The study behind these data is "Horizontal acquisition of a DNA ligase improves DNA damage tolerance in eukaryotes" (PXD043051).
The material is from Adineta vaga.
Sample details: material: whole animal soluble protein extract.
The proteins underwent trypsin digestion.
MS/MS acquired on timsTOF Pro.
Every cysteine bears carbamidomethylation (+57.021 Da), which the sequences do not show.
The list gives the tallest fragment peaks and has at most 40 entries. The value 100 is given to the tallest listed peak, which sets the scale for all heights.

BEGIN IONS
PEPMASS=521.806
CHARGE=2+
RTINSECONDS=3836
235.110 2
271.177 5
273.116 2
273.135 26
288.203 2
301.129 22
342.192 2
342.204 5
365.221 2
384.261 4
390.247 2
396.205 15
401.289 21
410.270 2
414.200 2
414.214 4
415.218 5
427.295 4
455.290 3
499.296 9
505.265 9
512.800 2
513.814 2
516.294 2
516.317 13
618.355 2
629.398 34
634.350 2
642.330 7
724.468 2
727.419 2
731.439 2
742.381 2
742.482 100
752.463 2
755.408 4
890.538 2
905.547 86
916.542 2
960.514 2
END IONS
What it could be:
* HYLLDLLR (confidence 99%)
Chemical formula: C49H79N13O12
Monoisotopic mass: 1041.5971 Da
Bond coverage: 6 of 7
Peaks accounted for:
742.482: y6
905.547: y7
629.398: y5
273.135: a2
301.129: b2
401.289: y3
396.205: b3-H2O
516.317: y4
505.265: internal-YLLD
642.330: b5
342.204: internal-LLD
271.177: y2-NH3
384.261: y3-NH3
755.408: b6
414.214: b3
455.290: internal-LLDL
288.203: y2
724.468: y6-H2O
512.800: precursor-H2O^2+
727.419: a6